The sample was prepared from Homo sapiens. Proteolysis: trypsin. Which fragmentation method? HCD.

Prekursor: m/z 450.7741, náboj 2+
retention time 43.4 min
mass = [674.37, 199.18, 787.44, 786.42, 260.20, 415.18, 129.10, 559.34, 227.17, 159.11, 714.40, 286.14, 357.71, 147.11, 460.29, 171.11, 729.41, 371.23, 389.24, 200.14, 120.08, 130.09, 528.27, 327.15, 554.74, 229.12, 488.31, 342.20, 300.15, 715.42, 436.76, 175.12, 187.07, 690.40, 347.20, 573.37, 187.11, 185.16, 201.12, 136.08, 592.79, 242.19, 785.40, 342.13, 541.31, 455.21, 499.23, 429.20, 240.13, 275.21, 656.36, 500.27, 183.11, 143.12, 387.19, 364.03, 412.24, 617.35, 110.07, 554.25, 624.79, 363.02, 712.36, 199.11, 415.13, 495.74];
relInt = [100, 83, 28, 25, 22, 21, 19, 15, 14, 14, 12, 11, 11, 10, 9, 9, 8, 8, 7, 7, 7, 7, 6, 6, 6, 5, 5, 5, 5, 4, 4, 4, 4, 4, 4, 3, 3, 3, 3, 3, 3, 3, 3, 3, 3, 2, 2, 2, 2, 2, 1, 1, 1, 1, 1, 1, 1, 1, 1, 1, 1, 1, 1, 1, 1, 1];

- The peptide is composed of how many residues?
  8 residues in total.

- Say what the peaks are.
  129.10 [y1-H2O+]; 130.09 [y1-NH3+]; 143.12 [int AV-CO]; 147.11 [y1+]; 171.11 [int AV]; 187.07 [int N(deam)A]; 199.18 [a2+]; 201.12 [int IN(deam)-CO]; 227.17 [b2+]; 229.12 [int IN(deam)]; 242.19 [y2-H2O+]; 260.20 [y2+]; 286.14 [int N(deam)AV]; 300.15 [int IN(deam)A]; 342.20 [b3+]; 371.23 [y3-H2O+]; 389.24 [y3+]; 415.18 [int N(deam)AVE]; 488.31 [y4+]; 559.34 [y5+]; 656.36 [y6-H2O+]; 674.37 [y6+]

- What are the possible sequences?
  LIN(deam)AVELK
Confidence in the match: 99%

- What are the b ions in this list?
  b2 and b3.

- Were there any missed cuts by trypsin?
  No, none.